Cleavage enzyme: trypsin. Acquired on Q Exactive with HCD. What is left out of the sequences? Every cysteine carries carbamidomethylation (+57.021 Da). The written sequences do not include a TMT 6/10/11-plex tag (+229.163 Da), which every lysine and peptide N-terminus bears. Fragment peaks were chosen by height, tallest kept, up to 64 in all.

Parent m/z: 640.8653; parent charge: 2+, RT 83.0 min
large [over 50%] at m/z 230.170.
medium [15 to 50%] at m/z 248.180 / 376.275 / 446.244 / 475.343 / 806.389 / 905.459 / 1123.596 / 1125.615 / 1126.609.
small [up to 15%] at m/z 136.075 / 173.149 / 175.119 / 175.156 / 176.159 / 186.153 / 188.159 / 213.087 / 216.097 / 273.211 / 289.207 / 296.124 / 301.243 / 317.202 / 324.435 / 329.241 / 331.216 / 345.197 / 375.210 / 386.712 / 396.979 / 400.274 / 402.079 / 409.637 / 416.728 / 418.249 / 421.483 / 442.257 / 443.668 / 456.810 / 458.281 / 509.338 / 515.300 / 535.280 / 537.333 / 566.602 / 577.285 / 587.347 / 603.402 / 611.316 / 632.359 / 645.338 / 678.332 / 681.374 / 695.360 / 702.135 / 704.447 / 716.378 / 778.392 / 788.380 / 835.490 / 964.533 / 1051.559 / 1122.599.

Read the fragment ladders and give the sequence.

Precursor m/z 640.8653 at 2+ works out to 1279.716 Da neutral mass.

y series (read from the C-terminus; start 19.018, water plus a proton):
y1 376.275: +357.257 = K(+229.16)
y2 475.343: +99.068 = V
y3 603.402: +128.059 = Q
y4 704.447: +101.045 = T
y5 835.490: +131.043 = M
y6 964.533: +129.043 = E
What remains between the final y ion and the whole peptide (MH+)? 316.19 = S with the terminal +229.16

b fragments, read from the N-terminus, starting with one proton (1.007):
b1 317.202: +316.195 = S with the terminal +229.16
b2 446.244: +129.042 = E
b3 577.285: +131.041 = M
b4 678.332: +101.047 = T
b5 806.389: +128.057 = Q
b6 905.459: +99.070 = V
Gap between the last b ion and the whole peptide (MH+, less water): 357.25 = K(+229.16)

The match is SEMTQVK (calculated mass 1279.721 Da).

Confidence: 99%
Ion assignments:
- 230.170: intact tag
- 289.207: a1
- 317.202: b1
- 376.275: y1
- 418.249: y5²⁺
- 446.244: b2
- 475.343: y2
- 577.285: b3
- 603.402: y3
- 632.359: prec-NH3²⁺
- 678.332: b4
- 704.447: y4
- 778.392: a5
- 788.380: b5-H2O
- 806.389: b5
- 835.490: y5
- 905.459: b6
- 964.533: y6